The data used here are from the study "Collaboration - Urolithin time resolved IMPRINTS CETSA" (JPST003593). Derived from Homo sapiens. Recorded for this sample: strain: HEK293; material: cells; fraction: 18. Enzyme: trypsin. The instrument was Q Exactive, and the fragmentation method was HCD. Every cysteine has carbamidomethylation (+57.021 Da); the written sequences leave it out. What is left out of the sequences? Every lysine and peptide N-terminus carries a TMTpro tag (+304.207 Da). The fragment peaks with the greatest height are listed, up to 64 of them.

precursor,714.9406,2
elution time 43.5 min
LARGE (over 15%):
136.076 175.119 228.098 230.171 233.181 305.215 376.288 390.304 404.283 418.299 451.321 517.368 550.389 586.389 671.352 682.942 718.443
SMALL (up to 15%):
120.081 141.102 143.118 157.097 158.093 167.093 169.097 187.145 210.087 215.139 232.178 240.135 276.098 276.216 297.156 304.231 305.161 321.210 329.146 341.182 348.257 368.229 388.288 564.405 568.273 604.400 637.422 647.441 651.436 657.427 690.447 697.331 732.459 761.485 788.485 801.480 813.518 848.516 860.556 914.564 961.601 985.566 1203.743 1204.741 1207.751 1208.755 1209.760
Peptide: VLSNM[+15.9949]IK
Confidence in the match: 0.99
Modified residues: oxidation on M5; Formula: C51[13C]14H115N11[15N]4O17S; Backbone bonds with an ion: 6 of 6; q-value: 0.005; Species: Homo sapiens; Observed mass: 1427.867 Da
Labelled peaks: 305.215 is tag ion | 376.288 is a1 | 404.283 is b1 | 451.321 is y1 | 517.368 is b2 | 564.405 is y2 | 586.389 is b3-18 | 604.400 is b3 | 647.441 is y3-64 | 682.942 is p-64^2+ | 690.447 is a4 | 718.443 is b4 | 761.485 is y4-64 | 801.480 is b5-64 | 848.516 is y5-64 | 914.564 is b6-64 | 961.601 is y6-64